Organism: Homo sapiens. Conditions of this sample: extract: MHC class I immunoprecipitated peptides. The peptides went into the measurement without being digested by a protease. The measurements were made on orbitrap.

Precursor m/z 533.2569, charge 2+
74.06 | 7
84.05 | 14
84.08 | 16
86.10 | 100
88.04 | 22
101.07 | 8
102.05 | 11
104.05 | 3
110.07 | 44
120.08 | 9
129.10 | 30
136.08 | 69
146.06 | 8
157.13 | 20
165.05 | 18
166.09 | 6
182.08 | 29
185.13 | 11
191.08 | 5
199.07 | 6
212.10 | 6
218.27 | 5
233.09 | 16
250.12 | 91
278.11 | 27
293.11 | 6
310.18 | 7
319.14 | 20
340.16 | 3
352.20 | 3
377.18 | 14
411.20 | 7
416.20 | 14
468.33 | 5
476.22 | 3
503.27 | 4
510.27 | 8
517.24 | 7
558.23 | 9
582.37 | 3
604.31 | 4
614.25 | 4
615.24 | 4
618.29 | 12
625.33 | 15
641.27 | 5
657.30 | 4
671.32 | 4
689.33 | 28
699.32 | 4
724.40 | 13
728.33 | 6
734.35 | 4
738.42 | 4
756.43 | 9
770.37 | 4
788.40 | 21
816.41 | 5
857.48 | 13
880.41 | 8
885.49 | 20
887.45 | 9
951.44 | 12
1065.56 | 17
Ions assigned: 416.20 (y3); 517.24 (y4); 618.29 (y5); 689.33 (y6); 788.40 (y7); 278.11 (b2); 377.18 (b3); 352.20 (y3-64); 625.33 (y6-64); 671.32 (y6-18); 724.40 (y7-64); 250.12 (a2); 340.16 (internal TTH); 411.20 (internal ATTH); 74.06 (immonium T); 86.10 (immonium L/I); 104.05 (immonium M); 110.07 (immonium H); 136.08 (immonium Y)
Interpretation: NYVATTHM(+15.99)I
Confidence: 99%
Chemical formula: C46H72N12O15S | Calculated monoisotopic mass: 1064.4961 Da | Precursor error: +3.0 ppm | Bonds covered: 5 of 8 | Stretches of unproven order: N1-Y2, H7-I9